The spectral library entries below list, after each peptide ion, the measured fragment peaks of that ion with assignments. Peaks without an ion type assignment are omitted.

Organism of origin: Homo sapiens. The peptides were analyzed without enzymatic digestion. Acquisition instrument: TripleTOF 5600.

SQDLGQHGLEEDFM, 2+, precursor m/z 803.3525
{110.071, 183} (H immonium),
{120.081, 999} (F immonium),
{150.059, 208} (y1+),
{216.097, 493} (b2+),
{297.132, 375} (y2+),
{314.102, 271} (b3-NH3+),
{331.126, 729} (b3+),
{437.221, 170} (int(HGLE)),
{655.292, 268} (b12++),
{823.373, 143} (b8+),
{936.449, 318} (b9+),
{1065.502, 284} (b10+),
{1162.475, 160} (y10+),
{1194.530, 243} (b11+),
{1291.540, 124} (b12-H2O+),
{1309.573, 650} (b12+),
{1390.594, 159} (y12+),
{1438.648, 127} (b13-H2O+)
Match confidence: 0.99